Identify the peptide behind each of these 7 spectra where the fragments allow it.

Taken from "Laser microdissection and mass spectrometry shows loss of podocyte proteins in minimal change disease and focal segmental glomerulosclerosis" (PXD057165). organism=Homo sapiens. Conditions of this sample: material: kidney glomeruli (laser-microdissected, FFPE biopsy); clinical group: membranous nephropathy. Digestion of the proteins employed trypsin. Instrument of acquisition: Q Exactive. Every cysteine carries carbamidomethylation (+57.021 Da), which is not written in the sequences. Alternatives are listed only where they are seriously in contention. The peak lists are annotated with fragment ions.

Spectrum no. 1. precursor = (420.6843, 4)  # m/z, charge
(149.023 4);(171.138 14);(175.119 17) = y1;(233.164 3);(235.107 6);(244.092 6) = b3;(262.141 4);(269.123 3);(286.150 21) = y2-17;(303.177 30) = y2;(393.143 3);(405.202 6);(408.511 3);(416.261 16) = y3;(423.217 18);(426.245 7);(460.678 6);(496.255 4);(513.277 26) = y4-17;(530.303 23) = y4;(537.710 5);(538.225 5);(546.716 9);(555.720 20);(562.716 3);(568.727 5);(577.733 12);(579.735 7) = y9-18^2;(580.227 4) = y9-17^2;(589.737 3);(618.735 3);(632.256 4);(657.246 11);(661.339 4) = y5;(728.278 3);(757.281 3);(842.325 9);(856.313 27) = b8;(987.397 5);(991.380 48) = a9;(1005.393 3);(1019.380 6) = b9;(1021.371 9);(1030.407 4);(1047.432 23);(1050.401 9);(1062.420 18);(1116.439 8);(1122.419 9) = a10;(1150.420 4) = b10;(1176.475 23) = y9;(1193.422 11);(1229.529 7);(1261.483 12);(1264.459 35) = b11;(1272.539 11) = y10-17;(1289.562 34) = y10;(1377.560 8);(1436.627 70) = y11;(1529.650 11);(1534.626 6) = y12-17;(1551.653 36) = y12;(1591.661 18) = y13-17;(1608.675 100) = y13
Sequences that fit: {"AGDFLEANYMNLQR, carrying a calcium ion in place of two protons (+37.947 Da) at an undetermined site": "90%"}
From protein: Complement C3 (C3, P01024)

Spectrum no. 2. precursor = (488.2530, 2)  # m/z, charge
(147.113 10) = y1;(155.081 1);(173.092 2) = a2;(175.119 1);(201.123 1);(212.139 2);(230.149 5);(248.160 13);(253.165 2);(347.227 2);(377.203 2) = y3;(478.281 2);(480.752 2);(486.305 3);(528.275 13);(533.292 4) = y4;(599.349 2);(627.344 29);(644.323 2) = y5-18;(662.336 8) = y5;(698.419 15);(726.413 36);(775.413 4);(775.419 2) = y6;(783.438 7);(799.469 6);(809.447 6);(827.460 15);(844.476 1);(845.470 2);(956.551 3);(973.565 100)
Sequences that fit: {"EALEK[+27.9949]TEK": "40%", "something else": "60%"}

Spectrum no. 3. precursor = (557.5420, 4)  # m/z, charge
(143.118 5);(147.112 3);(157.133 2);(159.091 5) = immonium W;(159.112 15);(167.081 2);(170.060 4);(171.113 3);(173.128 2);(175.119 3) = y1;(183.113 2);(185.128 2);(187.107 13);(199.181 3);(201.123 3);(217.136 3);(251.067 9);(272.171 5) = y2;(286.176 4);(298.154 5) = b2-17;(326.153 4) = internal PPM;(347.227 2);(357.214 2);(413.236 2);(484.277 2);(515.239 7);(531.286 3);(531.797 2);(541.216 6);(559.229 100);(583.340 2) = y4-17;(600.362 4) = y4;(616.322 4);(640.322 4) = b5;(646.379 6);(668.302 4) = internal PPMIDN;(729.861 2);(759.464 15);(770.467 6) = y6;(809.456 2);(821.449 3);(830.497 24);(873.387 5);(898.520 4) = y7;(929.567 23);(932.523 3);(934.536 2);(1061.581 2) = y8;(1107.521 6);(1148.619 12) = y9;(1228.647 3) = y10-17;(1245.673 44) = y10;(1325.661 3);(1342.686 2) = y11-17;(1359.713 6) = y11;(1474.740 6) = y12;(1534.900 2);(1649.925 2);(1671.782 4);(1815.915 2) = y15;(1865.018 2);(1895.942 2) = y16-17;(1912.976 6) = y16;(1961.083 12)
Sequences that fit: {"WKPPMIDNPSYQGIWK[+14.0157]PR": "90%"}
Intensity explained: 29% | From protein: Calnexin (CANX, P27824)

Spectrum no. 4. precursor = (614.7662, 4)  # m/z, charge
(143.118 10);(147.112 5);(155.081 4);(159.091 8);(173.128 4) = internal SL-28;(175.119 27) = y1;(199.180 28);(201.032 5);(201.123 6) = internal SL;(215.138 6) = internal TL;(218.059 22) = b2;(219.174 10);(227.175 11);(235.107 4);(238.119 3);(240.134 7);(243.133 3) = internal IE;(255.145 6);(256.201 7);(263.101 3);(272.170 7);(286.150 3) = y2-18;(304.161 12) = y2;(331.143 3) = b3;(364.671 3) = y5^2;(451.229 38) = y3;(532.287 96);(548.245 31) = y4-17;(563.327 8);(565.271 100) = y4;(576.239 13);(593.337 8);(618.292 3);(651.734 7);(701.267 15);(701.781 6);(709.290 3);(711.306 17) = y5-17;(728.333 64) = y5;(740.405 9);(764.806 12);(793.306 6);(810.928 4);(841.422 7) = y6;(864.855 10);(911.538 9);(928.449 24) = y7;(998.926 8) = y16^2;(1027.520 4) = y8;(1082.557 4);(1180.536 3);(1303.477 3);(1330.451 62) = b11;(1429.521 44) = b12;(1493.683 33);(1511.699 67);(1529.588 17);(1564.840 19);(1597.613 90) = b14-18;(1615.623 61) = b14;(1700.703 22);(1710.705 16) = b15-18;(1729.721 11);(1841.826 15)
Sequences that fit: {"GCIEMDTLNEEVVSLYNFER + a calcium ion in place of two protons (+37.947 Da) (site open)": "90%"}
From protein: Laminin subunit alpha-5 (LAMA5, O15230)

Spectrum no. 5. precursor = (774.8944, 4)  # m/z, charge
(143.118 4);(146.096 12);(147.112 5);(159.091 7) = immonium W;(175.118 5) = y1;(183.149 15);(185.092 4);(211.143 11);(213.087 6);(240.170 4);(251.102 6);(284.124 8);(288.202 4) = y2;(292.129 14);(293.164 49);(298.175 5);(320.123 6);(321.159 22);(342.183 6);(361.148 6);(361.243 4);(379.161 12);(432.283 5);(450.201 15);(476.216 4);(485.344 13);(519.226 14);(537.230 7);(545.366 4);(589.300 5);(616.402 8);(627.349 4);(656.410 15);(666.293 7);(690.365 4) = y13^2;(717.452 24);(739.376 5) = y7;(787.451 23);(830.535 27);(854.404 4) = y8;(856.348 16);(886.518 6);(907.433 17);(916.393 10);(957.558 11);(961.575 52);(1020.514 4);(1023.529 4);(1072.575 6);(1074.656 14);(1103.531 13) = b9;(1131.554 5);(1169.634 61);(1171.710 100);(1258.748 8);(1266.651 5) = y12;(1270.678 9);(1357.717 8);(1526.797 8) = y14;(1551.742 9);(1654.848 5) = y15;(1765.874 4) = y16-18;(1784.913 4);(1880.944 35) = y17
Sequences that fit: {"FLVHDSFWALPEQFLGNK[+14.0157]VDSYGGSLR": "35%", "something else": "65%"}

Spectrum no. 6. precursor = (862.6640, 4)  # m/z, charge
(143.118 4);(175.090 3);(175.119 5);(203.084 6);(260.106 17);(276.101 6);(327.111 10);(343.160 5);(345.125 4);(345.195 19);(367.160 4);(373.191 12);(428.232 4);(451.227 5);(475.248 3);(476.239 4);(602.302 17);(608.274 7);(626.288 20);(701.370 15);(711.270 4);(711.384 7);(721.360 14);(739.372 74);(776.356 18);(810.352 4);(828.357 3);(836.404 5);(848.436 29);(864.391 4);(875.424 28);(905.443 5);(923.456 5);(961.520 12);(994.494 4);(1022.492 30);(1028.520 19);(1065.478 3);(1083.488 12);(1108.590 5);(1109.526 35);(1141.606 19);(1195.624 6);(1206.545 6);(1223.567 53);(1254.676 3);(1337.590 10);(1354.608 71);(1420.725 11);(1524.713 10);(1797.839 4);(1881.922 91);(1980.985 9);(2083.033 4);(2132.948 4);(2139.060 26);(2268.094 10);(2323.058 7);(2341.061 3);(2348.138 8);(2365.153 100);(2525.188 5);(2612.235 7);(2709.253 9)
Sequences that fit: no reliable match

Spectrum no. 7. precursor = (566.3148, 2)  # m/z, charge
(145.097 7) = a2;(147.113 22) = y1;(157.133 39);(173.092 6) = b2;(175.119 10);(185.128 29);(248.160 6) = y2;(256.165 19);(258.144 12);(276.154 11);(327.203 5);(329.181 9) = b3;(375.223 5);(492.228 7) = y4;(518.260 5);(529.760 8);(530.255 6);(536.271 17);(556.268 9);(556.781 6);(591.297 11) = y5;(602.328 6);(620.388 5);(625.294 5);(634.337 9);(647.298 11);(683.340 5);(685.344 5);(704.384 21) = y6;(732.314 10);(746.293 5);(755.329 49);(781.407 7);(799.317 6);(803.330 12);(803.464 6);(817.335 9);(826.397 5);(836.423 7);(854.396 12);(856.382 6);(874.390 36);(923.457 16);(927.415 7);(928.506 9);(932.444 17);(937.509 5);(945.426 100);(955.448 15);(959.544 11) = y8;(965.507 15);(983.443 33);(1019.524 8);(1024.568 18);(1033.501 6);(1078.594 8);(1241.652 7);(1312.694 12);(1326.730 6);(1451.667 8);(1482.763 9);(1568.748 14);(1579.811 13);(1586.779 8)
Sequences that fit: {"TAK[+27.9949]VLVEDTK": "40%", "something else": "60%"}